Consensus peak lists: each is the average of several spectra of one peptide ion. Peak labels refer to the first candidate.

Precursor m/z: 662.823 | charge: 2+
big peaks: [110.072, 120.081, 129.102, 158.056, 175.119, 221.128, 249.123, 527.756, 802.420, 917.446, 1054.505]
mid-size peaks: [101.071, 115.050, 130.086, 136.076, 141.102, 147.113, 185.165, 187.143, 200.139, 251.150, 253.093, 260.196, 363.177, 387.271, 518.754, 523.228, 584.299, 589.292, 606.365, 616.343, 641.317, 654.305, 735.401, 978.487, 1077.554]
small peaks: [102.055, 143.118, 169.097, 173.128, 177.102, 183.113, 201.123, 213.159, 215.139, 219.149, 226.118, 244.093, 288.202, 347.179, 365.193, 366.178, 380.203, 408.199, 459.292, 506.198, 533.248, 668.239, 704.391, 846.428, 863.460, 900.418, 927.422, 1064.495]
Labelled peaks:
- Imm-H, 110.072
- b1, 158.056
- y1, 175.119
- LV-CO internal, 185.165
- LV internal, 213.159
- IH internal, 251.150
- HD internal, 253.093
- IHD internal, 366.178
- a3, 380.203
- y3, 387.271
- b3, 408.199
- b4-NH3, 506.198
- y8-H2O++, 518.754
- b4, 523.228
- y8++, 527.756
- y9++, 584.299
- y5, 616.343
- parent-NH3++, 654.305
- y6, 802.420
- y7-NH3, 900.418
- y7, 917.446
- y8, 1054.505
Best candidate: (carb)-NIHDWNDLVR
Confidence in the match: 99%
Runners-up: none
PTMs: carbamylation on the N-terminus
Chemical formula: C57H85N19O18
Calculated monoisotopic mass: 1323.6320 Da
Protein match: Thiosulfate-binding protein (cysP, P16700)
Position in protein: 133-142
Organism: Escherichia coli

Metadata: The sample is from Escherichia coli. Fragmentation was carried out by HCD.